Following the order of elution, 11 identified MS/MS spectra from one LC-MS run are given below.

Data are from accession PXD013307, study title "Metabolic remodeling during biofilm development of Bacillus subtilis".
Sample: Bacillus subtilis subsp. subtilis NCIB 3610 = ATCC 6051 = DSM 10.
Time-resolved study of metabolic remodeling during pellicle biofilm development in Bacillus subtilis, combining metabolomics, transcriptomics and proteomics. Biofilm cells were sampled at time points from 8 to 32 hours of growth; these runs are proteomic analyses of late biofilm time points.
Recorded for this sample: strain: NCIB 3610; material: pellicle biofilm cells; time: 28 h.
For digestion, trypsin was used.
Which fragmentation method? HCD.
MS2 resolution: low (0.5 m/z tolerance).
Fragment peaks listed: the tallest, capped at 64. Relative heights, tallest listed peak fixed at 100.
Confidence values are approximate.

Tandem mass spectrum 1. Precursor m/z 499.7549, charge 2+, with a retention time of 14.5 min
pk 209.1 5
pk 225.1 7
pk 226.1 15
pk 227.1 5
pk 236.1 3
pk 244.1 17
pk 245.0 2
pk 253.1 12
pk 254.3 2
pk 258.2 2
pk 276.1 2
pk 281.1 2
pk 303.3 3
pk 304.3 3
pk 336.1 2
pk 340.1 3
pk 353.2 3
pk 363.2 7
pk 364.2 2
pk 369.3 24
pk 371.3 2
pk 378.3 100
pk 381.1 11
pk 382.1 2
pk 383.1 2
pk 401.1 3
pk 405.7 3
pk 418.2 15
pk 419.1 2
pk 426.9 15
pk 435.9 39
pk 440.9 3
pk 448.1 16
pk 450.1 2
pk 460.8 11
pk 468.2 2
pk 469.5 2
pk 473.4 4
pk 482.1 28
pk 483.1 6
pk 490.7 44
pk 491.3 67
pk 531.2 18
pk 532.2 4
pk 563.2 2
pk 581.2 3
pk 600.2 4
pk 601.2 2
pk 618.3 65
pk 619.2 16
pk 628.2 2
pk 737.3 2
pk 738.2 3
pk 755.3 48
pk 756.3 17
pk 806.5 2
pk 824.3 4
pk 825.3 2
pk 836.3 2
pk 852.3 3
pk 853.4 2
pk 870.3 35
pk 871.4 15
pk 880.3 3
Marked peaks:
y3: 418.2
y4: 531.2
y5: 618.3
y6: 755.3
y6^2: 378.3
y7: 870.3
y7^2: 435.9
b2: 244.1
b3: 381.1
b4: 468.2
b5: 581.2
b7: 824.3
y3-NH3: 401.1
y5-H2O: 600.2
y6-H2O: 737.3
y6-H2O^2: 369.3
y7-H2O: 852.3
y7-H2O^2: 426.9
b2-H2O: 226.1
b3-H2O: 363.2
b4-H2O: 450.1
b5-H2O: 563.2
a3: 353.2
precursor-H2O^2: 490.7
b3 isotope: 382.1
y3 isotope: 419.1
y4 isotope: 532.2
y5 isotope: 619.2
y6 isotope: 756.3
b7 isotope: 825.3
y7 isotope: 871.4
Leading candidate: KDHSLNER (0.99)

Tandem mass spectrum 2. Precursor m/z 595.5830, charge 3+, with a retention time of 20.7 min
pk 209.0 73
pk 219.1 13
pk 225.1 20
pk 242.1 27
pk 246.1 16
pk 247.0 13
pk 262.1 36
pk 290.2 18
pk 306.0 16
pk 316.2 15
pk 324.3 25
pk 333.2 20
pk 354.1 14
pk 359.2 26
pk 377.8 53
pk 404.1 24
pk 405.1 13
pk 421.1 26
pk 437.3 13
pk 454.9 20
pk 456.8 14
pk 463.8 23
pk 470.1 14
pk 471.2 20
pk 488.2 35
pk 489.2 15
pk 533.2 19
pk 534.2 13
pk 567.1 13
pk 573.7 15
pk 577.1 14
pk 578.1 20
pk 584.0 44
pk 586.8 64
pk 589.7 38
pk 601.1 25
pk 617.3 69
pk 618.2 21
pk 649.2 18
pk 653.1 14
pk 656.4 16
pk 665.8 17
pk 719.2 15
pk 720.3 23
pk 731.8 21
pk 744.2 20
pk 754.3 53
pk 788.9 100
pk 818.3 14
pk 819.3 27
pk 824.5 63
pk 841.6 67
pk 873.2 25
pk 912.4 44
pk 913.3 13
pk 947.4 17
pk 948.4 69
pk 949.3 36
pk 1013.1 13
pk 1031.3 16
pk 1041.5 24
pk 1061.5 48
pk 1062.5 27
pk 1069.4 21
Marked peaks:
y2: 246.1
y3: 359.2
y4: 488.2
y5: 617.3
y6: 754.3
y6^2: 377.8
y7^2: 421.1
y8: 912.4
y8^2: 456.8
y9: 1041.5
y10^2: 601.1
y11^2: 665.8
y12^2: 731.8
y13^2: 788.9
y14^2: 824.5
b2: 209.0
b6: 744.2
b7: 873.2
b7^2: 437.3
b9: 1031.3
b11^2: 649.2
y4-NH3: 471.2
b8-H2O^2: 463.8
precursor-H2O^3: 589.7
y4 isotope: 489.2
y5 isotope: 618.2
y8 isotope: 913.3
Leading candidate: HADMEC[Carbamidomethyl]EASHEELAR (0.99)

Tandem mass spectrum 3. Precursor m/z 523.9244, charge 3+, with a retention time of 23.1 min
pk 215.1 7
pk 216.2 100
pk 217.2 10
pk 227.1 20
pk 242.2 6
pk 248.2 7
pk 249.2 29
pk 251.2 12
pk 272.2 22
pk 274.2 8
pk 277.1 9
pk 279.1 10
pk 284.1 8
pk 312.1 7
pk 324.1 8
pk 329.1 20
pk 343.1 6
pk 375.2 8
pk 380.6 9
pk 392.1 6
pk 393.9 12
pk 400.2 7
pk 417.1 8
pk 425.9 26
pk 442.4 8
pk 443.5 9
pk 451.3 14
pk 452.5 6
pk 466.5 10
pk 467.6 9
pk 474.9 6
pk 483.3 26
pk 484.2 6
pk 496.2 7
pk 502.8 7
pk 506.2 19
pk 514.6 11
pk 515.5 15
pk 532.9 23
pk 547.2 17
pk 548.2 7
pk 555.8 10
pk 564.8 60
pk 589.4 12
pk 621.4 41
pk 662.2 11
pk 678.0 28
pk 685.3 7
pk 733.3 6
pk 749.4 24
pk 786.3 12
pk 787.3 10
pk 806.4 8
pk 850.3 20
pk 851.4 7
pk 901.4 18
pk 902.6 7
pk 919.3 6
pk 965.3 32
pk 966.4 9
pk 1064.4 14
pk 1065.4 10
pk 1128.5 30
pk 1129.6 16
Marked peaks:
y2: 272.2
y3: 400.2
y4: 547.2
y4^2: 274.2
y5: 662.2
y6: 749.4
y6^2: 375.2
y7: 850.3
y7^2: 425.9
y8: 965.3
y8^2: 483.3
y9: 1128.5
y9^2: 564.8
y10^2: 621.4
y11^2: 678.0
b2: 216.2
b3: 329.1
b4: 442.4
b3-NH3: 312.1
y4 isotope: 548.2
y7 isotope: 851.4
y8 isotope: 966.4
y9 isotope: 1129.6
Leading candidate: SQIIYDTSDM[Oxidation]KPR (0.99)

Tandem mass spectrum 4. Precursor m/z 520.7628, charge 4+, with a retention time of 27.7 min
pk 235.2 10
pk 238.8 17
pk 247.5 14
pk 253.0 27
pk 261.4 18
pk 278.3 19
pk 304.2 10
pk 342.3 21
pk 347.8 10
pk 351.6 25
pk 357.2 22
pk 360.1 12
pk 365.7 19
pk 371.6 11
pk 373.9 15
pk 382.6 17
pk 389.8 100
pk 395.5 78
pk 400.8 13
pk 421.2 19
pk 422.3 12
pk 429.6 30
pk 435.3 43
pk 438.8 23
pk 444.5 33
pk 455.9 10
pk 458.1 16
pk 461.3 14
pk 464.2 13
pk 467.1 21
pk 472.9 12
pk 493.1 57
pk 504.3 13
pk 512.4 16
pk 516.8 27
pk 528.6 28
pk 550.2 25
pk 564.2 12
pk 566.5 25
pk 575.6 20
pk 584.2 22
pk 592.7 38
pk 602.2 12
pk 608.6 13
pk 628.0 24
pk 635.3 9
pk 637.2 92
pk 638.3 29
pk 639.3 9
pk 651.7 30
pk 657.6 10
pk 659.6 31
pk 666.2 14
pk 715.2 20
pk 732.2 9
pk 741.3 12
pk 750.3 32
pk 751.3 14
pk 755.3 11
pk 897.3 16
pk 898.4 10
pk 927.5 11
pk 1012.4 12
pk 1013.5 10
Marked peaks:
y2: 278.3
y4: 493.1
y5: 550.2
y6: 637.2
y7: 750.3
y8: 897.3
y9: 1012.4
y12^2: 659.6
b11^2: 592.7
b11^3: 395.5
b12^3: 444.5
y6 isotope: 638.3
y7 isotope: 751.3
y8 isotope: 898.4
y9 isotope: 1013.5
Leading candidate: KAPSHLEPAHDFISGSQMK (0.99)

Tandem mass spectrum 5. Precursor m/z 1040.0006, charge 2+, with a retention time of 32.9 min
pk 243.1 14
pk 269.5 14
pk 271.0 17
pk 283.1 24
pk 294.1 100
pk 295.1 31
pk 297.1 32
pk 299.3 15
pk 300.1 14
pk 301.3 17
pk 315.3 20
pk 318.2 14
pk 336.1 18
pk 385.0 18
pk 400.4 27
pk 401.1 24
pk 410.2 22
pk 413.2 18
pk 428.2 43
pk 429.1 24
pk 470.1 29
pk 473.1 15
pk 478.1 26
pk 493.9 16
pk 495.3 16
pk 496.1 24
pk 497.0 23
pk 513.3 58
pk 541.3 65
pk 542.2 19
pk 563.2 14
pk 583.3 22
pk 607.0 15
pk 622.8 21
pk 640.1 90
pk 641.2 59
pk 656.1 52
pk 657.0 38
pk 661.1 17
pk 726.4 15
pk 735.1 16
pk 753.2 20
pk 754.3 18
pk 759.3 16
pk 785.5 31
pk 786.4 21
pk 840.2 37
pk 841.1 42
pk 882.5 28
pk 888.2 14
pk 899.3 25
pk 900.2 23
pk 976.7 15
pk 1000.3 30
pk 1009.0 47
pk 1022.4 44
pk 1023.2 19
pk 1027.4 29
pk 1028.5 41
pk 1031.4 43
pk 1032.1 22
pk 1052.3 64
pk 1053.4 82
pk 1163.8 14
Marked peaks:
y2: 294.1
y4: 496.1
y5: 583.3
y6: 640.1
y7: 753.2
y8: 840.2
y10: 1052.3
b3: 315.3
b4: 428.2
b5: 541.3
b6: 656.1
b7: 785.5
b8: 899.3
b9: 1027.4
b3-H2O: 297.1
b4-H2O: 410.2
b8-NH3: 882.5
a5: 513.3
y4-H2O or y9^2: 478.1
b5 isotope: 542.2
Leading candidate: KGEIIDENQPDSIGSSDFK (0.99)

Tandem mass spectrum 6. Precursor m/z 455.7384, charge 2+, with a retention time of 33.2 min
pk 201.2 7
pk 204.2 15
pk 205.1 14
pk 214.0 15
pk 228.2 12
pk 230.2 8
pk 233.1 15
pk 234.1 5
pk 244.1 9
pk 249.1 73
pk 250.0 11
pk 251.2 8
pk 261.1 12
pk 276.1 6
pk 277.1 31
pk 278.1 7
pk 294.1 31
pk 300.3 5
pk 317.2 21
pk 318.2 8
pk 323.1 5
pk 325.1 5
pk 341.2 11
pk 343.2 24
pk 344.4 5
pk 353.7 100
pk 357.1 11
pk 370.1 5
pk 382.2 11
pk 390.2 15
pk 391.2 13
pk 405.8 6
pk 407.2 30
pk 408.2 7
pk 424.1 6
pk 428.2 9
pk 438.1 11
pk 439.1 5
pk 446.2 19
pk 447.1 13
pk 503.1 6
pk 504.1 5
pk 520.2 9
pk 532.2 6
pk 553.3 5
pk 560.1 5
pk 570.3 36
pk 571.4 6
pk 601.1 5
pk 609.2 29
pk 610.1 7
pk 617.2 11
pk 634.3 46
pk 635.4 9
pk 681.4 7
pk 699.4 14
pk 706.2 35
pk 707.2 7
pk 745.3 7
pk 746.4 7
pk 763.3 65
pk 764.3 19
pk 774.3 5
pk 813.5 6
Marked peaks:
y2: 294.1
y3: 407.2
y4: 520.2
y5: 634.3
y6: 763.3
y6^2: 382.2
b2: 277.1
b3: 391.2
b5: 617.2
y2-H2O: 276.1
y3-NH3: 390.2
y6-H2O: 745.3
a2: 249.1
y3 isotope: 408.2
y5 isotope: 635.4
Leading candidate: FENLLM[Oxidation]K (0.95)

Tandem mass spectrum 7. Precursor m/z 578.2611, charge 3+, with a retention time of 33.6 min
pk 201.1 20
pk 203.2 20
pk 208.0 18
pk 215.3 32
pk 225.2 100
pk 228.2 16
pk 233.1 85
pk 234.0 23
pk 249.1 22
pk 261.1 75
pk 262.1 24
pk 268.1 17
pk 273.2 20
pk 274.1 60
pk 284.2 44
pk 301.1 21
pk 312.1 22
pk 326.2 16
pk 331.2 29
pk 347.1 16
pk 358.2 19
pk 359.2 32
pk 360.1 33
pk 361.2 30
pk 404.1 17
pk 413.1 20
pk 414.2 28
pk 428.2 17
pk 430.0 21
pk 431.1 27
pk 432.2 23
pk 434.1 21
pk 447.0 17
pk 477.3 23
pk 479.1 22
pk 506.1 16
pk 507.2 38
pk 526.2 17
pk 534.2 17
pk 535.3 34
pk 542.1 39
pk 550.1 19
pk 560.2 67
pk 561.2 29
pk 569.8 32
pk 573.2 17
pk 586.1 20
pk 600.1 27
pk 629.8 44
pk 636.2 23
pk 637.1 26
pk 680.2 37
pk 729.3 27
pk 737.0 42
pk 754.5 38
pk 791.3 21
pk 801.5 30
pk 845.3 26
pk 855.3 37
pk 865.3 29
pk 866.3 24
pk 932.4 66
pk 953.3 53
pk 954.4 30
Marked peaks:
y2: 274.1
y4: 600.1
y5: 729.3
y7: 953.3
y7^2: 477.3
y9^2: 586.1
y10^2: 629.8
y11^2: 680.2
y12^2: 737.0
y13^2: 801.5
b2: 261.1
a2: 233.1
y7 isotope: 954.4
Leading candidate: MELTSSMSHEYYVR (0.99)

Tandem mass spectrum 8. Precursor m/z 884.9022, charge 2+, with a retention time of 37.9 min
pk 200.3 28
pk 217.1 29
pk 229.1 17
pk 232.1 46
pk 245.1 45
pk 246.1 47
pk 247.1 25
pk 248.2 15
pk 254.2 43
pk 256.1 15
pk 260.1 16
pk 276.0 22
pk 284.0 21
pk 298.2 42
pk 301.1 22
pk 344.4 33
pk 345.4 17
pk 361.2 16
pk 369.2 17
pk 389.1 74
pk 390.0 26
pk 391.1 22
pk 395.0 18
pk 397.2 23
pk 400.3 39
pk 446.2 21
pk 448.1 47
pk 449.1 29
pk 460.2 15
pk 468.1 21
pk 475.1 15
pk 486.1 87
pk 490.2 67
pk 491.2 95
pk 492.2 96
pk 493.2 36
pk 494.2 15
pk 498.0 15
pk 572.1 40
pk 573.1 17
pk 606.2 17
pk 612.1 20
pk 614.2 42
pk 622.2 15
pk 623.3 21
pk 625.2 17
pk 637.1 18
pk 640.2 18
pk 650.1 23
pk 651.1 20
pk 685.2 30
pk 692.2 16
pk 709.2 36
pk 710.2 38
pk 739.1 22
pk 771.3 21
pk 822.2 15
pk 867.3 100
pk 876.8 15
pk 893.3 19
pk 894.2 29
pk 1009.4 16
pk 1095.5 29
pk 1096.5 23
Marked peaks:
y4: 572.1
y5: 709.2
y6: 822.2
y7: 893.3
y9: 1095.5
b2: 229.1
b3: 389.1
y3-NH3: 468.1
y5-NH3: 692.2
a3: 361.2
a4: 460.2
b3 isotope: 390.0
y4 isotope: 573.1
y9 isotope: 1096.5
Leading candidate: LDC[Carbamidomethyl]VADSDALHSFYR (0.90)

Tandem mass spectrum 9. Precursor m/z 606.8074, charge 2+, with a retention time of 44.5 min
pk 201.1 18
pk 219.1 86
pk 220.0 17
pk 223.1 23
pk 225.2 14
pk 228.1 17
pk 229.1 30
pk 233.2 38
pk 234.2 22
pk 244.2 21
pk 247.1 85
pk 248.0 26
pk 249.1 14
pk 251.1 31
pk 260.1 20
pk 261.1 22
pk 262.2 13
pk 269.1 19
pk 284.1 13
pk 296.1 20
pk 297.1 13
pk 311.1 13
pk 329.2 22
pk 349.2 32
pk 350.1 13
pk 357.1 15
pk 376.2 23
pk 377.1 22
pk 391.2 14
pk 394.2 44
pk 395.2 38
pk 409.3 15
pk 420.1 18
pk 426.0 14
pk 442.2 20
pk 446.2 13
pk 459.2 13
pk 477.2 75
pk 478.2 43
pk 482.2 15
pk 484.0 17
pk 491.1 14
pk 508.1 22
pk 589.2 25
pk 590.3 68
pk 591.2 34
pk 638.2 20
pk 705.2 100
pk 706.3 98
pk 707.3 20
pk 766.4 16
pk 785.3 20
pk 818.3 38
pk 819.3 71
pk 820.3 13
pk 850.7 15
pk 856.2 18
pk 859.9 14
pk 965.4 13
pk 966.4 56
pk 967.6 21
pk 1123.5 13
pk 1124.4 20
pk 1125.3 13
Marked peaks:
y3: 349.2
y4: 420.1
y5: 491.1
y6: 638.2
y7: 785.3
b2: 229.1
b3: 357.1
y2-H2O: 260.1
y2-NH3: 261.1
a2: 201.1
a3: 329.2
Leading candidate: IDQAFFAAAMK (0.99)

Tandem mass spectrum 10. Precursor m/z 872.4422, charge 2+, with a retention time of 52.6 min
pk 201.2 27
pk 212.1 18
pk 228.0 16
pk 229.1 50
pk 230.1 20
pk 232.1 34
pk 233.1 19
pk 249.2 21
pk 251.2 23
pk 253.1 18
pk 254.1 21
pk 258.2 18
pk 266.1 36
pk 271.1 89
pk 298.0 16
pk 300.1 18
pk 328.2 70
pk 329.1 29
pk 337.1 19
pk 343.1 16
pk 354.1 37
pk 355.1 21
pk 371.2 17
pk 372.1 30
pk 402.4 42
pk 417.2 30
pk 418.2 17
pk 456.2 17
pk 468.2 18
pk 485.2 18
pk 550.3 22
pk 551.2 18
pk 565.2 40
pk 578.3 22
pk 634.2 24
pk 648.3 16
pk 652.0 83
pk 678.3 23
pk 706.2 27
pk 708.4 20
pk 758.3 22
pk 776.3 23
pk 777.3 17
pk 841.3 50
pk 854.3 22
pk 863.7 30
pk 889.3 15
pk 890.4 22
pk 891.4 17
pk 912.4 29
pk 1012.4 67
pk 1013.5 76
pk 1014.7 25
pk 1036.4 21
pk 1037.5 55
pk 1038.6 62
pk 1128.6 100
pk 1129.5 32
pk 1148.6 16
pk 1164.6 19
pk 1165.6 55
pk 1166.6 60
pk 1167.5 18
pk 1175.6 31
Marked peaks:
y2: 232.1
y4: 402.4
y5: 565.2
y6: 678.3
y7: 841.3
y8: 912.4
y9: 1013.5
y10: 1128.6
b3: 271.1
b4: 372.1
b3-H2O: 253.1
b3-NH3: 254.1
b4-H2O: 354.1
b5-H2O: 485.2
precursor-H2O^2: 863.7
y9 isotope: 1014.7
y10 isotope: 1129.5
Leading candidate: NGVTMLDTAYIYGIGR (0.99)

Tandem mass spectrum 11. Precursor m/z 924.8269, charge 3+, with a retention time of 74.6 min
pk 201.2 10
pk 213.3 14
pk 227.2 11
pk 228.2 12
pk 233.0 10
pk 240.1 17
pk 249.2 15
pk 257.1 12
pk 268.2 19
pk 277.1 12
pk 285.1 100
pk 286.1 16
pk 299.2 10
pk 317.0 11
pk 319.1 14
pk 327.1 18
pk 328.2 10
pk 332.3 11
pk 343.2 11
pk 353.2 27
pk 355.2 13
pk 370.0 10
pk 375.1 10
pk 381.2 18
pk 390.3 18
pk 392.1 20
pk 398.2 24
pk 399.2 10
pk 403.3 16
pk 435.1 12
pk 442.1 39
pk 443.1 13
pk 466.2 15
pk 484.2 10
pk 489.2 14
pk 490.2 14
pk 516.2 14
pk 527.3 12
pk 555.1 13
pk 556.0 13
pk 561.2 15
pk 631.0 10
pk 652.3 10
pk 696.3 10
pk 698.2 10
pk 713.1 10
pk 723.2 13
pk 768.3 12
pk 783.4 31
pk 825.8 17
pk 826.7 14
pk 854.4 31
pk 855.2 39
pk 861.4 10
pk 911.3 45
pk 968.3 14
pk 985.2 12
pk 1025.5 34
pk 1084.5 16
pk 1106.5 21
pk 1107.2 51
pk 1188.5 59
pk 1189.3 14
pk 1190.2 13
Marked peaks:
y3: 319.1
y5: 489.2
y6: 652.3
y10: 1084.5
y15^2: 825.8
y16^2: 854.4
y17^2: 911.3
y20^2: 1106.5
y21^2: 1188.5
b3: 285.1
b4: 398.2
b5: 561.2
y2-NH3: 201.2
b3-NH3: 268.2
b4-NH3: 381.2
a3: 257.1
y7 or b13^2: 723.2
b18^2 or y19^2: 1025.5
Leading candidate: ANVLYYDIIGPLIDKMETAYGLTAK (0.90)